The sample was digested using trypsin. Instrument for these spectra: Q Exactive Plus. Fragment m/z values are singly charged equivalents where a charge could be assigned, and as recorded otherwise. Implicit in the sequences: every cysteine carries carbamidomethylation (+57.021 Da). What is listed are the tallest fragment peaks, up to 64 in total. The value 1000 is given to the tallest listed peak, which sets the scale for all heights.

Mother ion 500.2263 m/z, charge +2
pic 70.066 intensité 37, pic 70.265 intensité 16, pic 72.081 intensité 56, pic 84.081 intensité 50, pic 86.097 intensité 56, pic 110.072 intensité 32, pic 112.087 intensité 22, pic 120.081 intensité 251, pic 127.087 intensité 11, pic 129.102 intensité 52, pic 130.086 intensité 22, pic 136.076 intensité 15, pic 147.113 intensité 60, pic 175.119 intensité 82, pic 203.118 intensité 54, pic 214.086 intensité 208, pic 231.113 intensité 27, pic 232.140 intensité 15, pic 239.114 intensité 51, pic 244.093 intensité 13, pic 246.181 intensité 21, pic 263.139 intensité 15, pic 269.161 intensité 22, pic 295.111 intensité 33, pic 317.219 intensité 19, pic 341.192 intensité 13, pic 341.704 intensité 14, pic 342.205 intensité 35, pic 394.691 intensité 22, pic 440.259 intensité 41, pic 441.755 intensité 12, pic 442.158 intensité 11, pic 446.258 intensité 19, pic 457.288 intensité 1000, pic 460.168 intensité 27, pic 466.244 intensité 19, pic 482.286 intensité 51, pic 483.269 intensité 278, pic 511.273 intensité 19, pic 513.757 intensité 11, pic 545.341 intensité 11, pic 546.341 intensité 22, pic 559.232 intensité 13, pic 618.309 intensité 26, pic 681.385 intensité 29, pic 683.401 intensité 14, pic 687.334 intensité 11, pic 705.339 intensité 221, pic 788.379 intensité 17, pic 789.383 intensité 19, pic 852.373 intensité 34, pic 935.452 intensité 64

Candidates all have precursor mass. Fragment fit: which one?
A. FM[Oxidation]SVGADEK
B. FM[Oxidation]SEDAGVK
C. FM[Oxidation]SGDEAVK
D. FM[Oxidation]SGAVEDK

C - FM[Oxidation]SGDEAVK. Match counts for b and y ions: 5 for A, 6 for B, 8 for C and 5 for D.

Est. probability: 99%
Annotation:
- y1, 147.113
- y2, 246.181
- y3, 317.219
- y4, 446.258
- y6, 618.309
- y7, 705.339
- y8, 852.373
- b2, 295.111
- y1-H2O, 129.102
- y1-NH3, 130.086
- y7-H2O, 687.334
- y8-CH4SO, 788.379
- b2-CH4SO, 231.113
- V immonium, 72.081
- K-NH3 immonium, 84.081
- F immonium, 120.081